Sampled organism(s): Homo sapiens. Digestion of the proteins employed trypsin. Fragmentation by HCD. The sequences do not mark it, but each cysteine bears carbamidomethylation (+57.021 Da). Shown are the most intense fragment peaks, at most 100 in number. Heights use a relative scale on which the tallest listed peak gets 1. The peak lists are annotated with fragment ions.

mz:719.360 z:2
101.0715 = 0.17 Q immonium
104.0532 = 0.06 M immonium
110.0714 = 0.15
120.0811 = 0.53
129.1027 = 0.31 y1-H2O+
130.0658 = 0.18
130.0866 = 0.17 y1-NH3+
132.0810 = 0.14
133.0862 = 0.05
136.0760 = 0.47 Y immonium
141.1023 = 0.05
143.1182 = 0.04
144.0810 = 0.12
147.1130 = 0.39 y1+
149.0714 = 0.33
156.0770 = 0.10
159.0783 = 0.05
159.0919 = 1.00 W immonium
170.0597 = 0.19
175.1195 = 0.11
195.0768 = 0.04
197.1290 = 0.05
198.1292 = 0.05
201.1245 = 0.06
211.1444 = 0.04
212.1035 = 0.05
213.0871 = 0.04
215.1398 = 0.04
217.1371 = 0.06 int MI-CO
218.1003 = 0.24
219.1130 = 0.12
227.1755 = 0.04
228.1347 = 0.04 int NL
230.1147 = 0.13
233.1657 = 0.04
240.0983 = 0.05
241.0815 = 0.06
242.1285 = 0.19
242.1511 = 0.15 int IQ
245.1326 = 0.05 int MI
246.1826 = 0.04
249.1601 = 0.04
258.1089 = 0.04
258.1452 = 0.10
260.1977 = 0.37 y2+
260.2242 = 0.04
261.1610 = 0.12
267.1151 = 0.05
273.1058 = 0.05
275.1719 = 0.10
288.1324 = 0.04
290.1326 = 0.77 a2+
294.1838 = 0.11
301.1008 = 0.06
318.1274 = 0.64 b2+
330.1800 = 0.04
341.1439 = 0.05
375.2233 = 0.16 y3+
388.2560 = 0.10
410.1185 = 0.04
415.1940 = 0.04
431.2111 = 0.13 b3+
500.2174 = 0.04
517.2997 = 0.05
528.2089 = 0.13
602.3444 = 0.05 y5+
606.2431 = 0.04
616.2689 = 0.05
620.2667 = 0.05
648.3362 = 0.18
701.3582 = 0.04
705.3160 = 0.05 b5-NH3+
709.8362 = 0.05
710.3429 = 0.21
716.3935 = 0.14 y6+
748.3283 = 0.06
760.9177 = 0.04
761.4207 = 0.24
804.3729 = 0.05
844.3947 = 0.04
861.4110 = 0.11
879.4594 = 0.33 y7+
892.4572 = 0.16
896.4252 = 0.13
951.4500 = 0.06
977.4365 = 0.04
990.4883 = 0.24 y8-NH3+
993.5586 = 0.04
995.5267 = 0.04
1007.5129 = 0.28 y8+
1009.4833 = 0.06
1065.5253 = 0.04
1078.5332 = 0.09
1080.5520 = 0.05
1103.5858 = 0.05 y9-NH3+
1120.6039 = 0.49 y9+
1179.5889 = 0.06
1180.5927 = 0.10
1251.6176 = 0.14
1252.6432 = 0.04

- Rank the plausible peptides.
  WMIQYNNLN[Deamidated]LK
Confidence: 0.90